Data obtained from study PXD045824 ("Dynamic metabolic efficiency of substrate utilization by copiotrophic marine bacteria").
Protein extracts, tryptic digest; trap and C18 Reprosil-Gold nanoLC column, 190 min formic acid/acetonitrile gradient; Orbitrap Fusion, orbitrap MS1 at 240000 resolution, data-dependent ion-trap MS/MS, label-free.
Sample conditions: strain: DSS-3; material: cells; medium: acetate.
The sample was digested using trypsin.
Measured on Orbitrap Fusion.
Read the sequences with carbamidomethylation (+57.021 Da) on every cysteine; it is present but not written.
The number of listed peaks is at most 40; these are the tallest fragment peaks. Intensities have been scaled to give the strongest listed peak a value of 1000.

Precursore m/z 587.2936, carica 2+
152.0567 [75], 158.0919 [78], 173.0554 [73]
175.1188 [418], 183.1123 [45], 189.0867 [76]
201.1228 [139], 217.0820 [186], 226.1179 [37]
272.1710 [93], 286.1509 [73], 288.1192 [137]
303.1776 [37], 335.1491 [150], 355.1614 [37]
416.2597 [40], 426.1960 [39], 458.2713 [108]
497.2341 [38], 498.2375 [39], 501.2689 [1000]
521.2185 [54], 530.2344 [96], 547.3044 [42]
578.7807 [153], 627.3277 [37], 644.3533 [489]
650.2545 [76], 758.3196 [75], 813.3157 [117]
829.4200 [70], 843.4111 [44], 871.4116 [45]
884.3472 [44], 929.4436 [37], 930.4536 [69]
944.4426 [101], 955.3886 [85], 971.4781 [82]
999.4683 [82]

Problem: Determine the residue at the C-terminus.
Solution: R = arginine.

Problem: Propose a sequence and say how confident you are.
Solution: GDSNRPMLQR
Conf.: secure, 99%

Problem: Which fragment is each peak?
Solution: 158.09 y1-NH3; 173.06 b2; 175.12 y1; 286.15 y2-NH3; 303.18 y2; 416.26 y3; 501.27 y8(2+); 530.23 b5; 547.30 y4; 578.78 p-NH3(2+); 627.33 y5-NH3; 644.35 y5; 758.32 b7; 843.41 a8; 871.41 b8; 971.48 a9; 999.47 b9
Probably mixed in: SEAAYEADCR (2+), giving 217.08 b2; 288.12 b3; 335.15 y2; 650.25 y5; 813.32 y6; 955.39 y8